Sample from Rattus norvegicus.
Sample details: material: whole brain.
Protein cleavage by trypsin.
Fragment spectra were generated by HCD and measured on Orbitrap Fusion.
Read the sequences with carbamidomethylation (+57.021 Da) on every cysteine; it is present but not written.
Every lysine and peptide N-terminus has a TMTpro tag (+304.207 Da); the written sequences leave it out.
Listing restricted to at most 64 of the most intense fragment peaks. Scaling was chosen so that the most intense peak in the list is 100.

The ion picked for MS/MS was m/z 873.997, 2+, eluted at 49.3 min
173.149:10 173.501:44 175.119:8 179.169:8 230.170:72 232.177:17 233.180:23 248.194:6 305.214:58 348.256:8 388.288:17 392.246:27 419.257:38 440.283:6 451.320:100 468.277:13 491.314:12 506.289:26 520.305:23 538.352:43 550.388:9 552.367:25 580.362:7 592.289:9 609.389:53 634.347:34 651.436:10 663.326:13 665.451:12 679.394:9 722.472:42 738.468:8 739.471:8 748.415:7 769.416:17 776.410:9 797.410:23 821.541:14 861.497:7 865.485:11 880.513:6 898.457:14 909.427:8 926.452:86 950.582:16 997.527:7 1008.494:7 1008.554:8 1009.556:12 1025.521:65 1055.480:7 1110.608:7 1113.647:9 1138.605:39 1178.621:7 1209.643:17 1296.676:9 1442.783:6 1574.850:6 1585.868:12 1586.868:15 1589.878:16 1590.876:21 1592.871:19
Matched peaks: y1 = 451.320, y2 = 538.352, y3 = 609.389, y4 = 722.472, y5 = 821.541, y6 = 950.582, y7 = 1113.647, b1 = 419.257, b2 = 520.305, b3 = 634.347, b4 = 797.410, b5 = 926.452, b6 = 1025.521, b7 = 1138.605, b8 = 1209.643, b9 = 1296.676, b5-NH3 = 909.427, b6-NH3 = 1008.494, a4 = 769.416, a5 = 898.457, a6 = 997.527, a7 = 1110.608, precursor-NH3^2 = 865.485, tag ion = 305.214
First choice: NTNYEVLASK (confidence 0.99)
Molecular formula: C65[13C]14H129N15[15N]4O24
Calculated mass: 1745.9809 Da
Matched intensity: 57%
Bonds covered: 9 of 9
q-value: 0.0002
Precursor neutral mass: 1745.979 Da
Order taken from the database: none
Looks chimeric with: SVSTSLESTVK, 2+, precursor 873.51. Ions: b2 = 491.314, y2 = 550.388, y3 = 651.436, b4 = 679.394, y4 = 738.468, b7 = 1008.554